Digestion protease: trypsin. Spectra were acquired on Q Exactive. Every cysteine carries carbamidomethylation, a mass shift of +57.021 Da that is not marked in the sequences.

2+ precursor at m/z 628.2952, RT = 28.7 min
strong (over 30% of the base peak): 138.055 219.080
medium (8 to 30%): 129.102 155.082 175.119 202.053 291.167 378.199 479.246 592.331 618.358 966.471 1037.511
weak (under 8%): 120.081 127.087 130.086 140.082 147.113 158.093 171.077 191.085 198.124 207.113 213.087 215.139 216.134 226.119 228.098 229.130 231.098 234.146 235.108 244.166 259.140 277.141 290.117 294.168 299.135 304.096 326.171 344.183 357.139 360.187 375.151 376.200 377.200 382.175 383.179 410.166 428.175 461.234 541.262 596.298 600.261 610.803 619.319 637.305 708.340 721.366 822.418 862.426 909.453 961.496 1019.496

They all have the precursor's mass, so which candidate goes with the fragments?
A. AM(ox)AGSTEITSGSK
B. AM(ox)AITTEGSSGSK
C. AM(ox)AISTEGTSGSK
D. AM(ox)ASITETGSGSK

Answer: A

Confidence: 99%
Matched peaks:
y1	147.113
y2	234.146
y3	291.167
y4	378.199
y5	479.246
y6	592.331
y7	721.366
y8	822.418
y9	909.453
y10	966.471
y11	1037.511
b2	219.080
b3	290.117
y1-H2O	129.102
y1-NH3	130.086
y2-H2O	216.134
y4-H2O	360.187
y5-H2O	461.234
y11-H2O	1019.496
b2-CH4SO	155.082
b3-CH4SO	226.119
b7-CH4SO	600.261
a2	191.085
precursor-CH4SO(2+)	596.298
int. TEI-H2O	326.171
int. TEI	344.183
int. GSTE	375.151
Another precursor seems to contribute: HRVEDALSATR (2+), giving y1 175.119, b2 294.168, y6 618.358, b5 637.305, b6 708.340, y8 862.426, y9 961.496